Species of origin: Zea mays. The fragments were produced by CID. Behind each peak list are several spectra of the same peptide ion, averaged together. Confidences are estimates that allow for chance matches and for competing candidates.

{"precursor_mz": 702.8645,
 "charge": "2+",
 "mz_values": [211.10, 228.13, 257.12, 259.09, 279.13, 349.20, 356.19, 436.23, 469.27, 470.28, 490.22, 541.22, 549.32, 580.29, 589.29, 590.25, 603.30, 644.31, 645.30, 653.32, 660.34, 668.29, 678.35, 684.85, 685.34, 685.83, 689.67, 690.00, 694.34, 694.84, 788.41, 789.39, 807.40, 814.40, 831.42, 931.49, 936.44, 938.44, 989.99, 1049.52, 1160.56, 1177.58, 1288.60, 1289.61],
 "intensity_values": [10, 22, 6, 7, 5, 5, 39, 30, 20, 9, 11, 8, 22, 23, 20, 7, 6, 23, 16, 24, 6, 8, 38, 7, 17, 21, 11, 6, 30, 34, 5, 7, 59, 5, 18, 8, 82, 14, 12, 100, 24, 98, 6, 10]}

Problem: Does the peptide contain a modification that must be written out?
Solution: Negative.

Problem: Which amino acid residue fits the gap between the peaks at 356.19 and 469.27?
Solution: A difference of 113.08 is observed; it matches leucine or isoleucine (L/I), residue mass 113.08.

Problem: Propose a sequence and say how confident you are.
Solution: VQQLEEELSTTK (near certain)

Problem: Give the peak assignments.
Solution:
349.20	y3
436.23	y4
549.32	y5
678.35	y6
807.40	y7
936.44	y8
1049.52	y9
1177.58	y10
589.29	y10++
653.32	y11++
228.13	b2
356.19	b3
469.27	b4
660.34	y6-H2O
789.39	y7-H2O
1160.56	y10-NH3
1288.60	y11-NH3
644.31	y11-H2O++
211.10	b2-NH3
580.29	b5-H2O
694.34	prec-NH3++
257.12	int. QQ
259.09	int. EE
694.84	prec-NH3++ iso1
1289.61	y11-NH3 iso1